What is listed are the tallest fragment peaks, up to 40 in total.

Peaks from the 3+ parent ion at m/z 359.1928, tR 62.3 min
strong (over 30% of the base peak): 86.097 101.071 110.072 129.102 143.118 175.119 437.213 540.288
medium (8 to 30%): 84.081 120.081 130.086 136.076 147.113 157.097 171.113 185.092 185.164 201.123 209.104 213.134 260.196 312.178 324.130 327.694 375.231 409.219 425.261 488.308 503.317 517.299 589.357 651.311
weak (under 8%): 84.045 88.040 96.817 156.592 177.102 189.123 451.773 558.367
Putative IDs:
1) HADIVDLHR	0.99
Modifications: none
Elemental formula: C46H74N16O14
Calculated monoisotopic mass: 1074.5570 Da
Share of listed intensity explained: 48%
Backbone bonds with an ion: 7 of 8
Fragment annotation: 175.119: y1 | 312.178: y2 | 156.592: y2 2+ | 425.261: y3 | 213.134: y3 2+ | 540.288: y4 | 209.104: b2 | 324.130: b3 | 437.213: b4 | 651.311: b6 | 409.219: a4 | 86.097: immonium L/I | 88.040: immonium D | 110.072: immonium H

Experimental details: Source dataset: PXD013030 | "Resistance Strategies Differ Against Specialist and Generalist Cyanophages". Sample details: organism: Synechococcus; treatment: cyanophage infection. The digest was prepared with trypsin. Tandem mass spectra were obtained on Q Exactive by means of HCD fragmentation.